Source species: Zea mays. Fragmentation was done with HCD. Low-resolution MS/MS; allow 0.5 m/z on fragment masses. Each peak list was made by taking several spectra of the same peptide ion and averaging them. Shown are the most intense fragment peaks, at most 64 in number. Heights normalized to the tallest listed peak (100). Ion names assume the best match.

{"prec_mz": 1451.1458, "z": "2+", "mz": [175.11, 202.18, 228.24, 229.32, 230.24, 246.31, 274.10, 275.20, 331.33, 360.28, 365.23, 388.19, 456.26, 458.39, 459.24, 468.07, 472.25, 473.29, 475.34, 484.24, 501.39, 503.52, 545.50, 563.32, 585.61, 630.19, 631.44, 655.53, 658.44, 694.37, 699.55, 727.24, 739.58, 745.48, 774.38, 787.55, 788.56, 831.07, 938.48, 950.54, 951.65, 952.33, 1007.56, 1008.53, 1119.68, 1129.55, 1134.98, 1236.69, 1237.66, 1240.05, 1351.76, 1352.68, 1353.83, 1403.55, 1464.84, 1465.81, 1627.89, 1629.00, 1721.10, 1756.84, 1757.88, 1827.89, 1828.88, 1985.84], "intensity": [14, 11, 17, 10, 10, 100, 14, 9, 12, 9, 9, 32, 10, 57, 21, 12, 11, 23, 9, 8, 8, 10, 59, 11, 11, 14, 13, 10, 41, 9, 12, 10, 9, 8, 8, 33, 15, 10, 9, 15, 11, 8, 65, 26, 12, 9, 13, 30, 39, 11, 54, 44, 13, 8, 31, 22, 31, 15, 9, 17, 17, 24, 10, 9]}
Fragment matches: 175.11 = y1; 458.39 = y4; 545.50 = y5; 658.44 = y6; 787.55 = y7; 950.54 = y8; 1007.56 = y9; 1236.69 = y11; 1351.76 = y12; 1464.84 = y13; 1627.89 = y14; 1756.84 = y15; 1827.89 = y16; 274.10 = b2; 331.33 = b3; 388.19 = b4; 501.39 = b5; 745.48 = b7; 228.24 = y2-H2O; 360.28 = a4; 473.29 = a5; 774.38 = a8; 246.31 = y2 or a2; 459.24 = y4 M+1; 788.56 = y7 M+1; 951.65 = y8 M+1; 1008.53 = y9 M+1; 1352.68 = y12 M+1; 1465.81 = y13 M+1; 1629.00 = y14 M+1; 1757.88 = y15 M+1; 1828.88 = y16 M+1
Putative IDs:
1. C(cam)LGGIEDGNSAAEYIDTQGYELSPDAR 99%